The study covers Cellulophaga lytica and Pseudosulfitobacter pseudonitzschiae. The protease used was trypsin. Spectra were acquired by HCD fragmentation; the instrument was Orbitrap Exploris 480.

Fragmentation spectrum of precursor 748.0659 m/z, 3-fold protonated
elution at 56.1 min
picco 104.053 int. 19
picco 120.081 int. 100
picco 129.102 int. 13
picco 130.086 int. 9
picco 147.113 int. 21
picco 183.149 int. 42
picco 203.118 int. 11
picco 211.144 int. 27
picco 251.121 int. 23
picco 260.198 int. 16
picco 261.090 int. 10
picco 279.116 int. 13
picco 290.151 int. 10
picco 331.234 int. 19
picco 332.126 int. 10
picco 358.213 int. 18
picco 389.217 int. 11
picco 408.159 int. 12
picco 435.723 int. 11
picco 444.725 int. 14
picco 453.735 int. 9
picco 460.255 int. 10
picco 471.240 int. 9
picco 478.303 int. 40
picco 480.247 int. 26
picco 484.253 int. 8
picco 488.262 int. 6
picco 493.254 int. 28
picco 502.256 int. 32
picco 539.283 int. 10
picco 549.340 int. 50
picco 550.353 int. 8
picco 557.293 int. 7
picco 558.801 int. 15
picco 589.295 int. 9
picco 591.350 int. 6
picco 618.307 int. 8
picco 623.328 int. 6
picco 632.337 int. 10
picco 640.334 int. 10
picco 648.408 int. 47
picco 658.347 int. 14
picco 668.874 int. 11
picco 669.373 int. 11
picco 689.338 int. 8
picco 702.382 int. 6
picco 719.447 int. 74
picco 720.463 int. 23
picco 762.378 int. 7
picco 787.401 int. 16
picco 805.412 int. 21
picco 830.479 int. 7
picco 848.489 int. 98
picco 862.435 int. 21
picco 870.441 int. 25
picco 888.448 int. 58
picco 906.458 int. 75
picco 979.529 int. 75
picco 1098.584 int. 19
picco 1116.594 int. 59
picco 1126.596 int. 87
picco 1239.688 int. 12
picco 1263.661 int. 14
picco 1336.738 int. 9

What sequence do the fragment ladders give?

The precursor's neutral mass is 2241.176 Da, given m/z 748.0659 and charge 3+.

y series, read from the C-terminus, starting from water plus a proton (19.018):
y1 147.113: +128.095 = K
y2 260.198: +113.085 = L/I
y3 331.234: +71.036 = A
y4 478.303: +147.069 = F
y5 549.340: +71.037 = A
y6 648.408: +99.068 = V
y7 719.447: +71.039 = A
y8 848.489: +129.042 = E
y9 979.529: +131.040 = M
y10 1126.596: +147.067 = F
y11 1239.688: +113.092 = L/I
y12 1336.738: +97.050 = P
Last y -> MH+ (whole peptide): 905.45 = unidentified residues

b ladder, starting at 1.007 for a proton, read from the N-terminus:
b? 557.293: +556.286 = unidentified residues
b? 658.347: +101.054 = T
b? 805.412: +147.065 = F
b? 906.458: +101.046 = T
b? 1116.594: +210.136 = possibly L/I + P
b? 1263.661: +147.067 = F

From these steps alone: (556.286 Da)TFTPLFMEAVAFALK. L = Leu or Ile.

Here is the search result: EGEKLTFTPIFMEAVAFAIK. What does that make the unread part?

556.286 = EGEKL (calculated 556.286)
Its calculated mass is 2241.176 Da, and the precursor gives 2241.176.

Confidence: 99%
Peak identities: 104.053 = imm. M; 120.081 = imm. F; 129.102 = y1-H2O; 130.086 = y1-NH3; 147.113 = y1; 183.149 = int PI-CO; 211.144 = int PI; 251.121 = int FM-CO; 260.198 = y2; 261.090 = int ME; 279.116 = int FM; 290.151 = int AFA; 331.234 = y3; 332.126 = int MEA; 358.213 = int PIF; 389.217 = int AVAF; 408.159 = int FME; 444.725 = b8-H2O++; 453.735 = b8++; 478.303 = y4; 493.254 = b9-H2O++; 502.256 = b9++; 539.283 = b5-H2O; 549.340 = y5; 557.293 = b5; 558.801 = b10++; 623.328 = b11-H2O++; 632.337 = b11++; 640.334 = b6-H2O; 648.408 = y6; 658.347 = b6; 668.874 = y12++; 669.373 = y12++ 13C; 689.338 = b12-NH3++; 719.447 = y7; 762.378 = b13++; 787.401 = b7-H2O; 805.412 = b7; 830.479 = y8-H2O; 848.489 = y8; 888.448 = b8-H2O; 906.458 = b8; 979.529 = y9; 1098.584 = b10-H2O; 1116.594 = b10; 1126.596 = y10; 1239.688 = y11; 1263.661 = b11; 1336.738 = y12